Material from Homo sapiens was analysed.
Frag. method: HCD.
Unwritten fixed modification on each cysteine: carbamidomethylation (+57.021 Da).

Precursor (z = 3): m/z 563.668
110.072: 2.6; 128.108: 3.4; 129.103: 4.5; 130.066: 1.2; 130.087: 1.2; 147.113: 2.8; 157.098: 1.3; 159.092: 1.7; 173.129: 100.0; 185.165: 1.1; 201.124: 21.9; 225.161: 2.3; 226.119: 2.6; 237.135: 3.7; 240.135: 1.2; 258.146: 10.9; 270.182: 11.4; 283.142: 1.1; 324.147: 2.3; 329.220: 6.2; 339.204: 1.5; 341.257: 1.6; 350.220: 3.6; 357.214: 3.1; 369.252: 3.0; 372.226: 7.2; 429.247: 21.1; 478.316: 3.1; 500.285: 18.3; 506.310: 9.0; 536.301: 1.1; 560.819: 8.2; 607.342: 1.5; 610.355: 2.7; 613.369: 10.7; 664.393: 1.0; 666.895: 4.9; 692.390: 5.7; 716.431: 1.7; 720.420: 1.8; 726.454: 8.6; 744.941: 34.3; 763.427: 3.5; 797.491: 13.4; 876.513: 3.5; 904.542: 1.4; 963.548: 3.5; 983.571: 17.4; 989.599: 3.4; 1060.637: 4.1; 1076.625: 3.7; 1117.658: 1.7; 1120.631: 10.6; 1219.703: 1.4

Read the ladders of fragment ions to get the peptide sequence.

The neutral mass of the precursor (m/z 563.668, 3+) is 1687.982 Da.

The y-ion series, read from the C-terminus, with a start of 19.018 (water plus a proton):
y1 147.113: +128.095 = K
y3 372.226: +225.113 = a gap consistent with P + Q
y4 429.247: +57.021 = G
y5 500.285: +71.038 = A
y6 613.369: +113.084 = L/I
y7 726.454: +113.085 = L/I
y8 797.491: +71.037 = A
y9 983.571: +186.080 = W
y10 1120.631: +137.060 = H
y11 1219.703: +99.072 = V
The whole peptide (MH+) lies 469.29 above the last y ion, matching a gap (residues unknown)

For the b series, read from the N-terminus and start from a proton (1.007):
b2 201.124: +200.117 = a gap consistent with L/I + S, or T + V
b3 258.146: +57.022 = G
b4 357.214: +99.068 = V
b ion 963.548: +606.334 = a gap (residues unknown)
b ion 1076.625: +113.077 = L/I

b 357.214 plus y 1219.703 differs from the neutral mass plus two protons by 113.08 = L/I

Reading, N- to C-terminus: [200.117]GVLVHWALLAG[225.113]K (unresolved stretches are given as masses). Leu and Ile weigh the same, so both are written L.

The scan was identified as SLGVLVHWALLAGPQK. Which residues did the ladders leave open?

- SL: calculated 200.116, observed 200.117
- PQ: calculated 225.111, observed 225.113
Calculated mass 1687.977 Da; observed 1687.982 Da.

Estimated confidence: 99%
Explained peaks: 173.129 (a2), 744.941 (y14++), 201.124 (b2), 429.247 (y4), 500.285 (y5), 983.571 (y9), 797.491 (y8), 270.182 (int(LGV)), 258.146 (b3), 613.369 (y6), 1120.631 (y10), 726.454 (y7), 560.819 (y10++), 372.226 (y3), 329.220 (a4), 666.895 (y12++), 129.103 (y1-H2O), 1076.625 (b10), 237.135 (int(VH)), 350.220 (int(LVH)), 963.548 (b9), 763.427 (b15-NH3++), 357.214 (b4), 369.252 (int(GVLV)), 147.113 (y1), 610.355 (y11++), 110.072 (immonium H), 226.119 (int(PQ)), 324.147 (int(HW)), 716.431 (y13++), 159.092 (immonium W), 339.204 (b4-H2O), 1219.703 (y11), 157.098 (int(GV)), 240.135 (b3-H2O), 130.087 (y1-NH3), 536.301 (int(LVHW)), 283.142 (int(GPQ))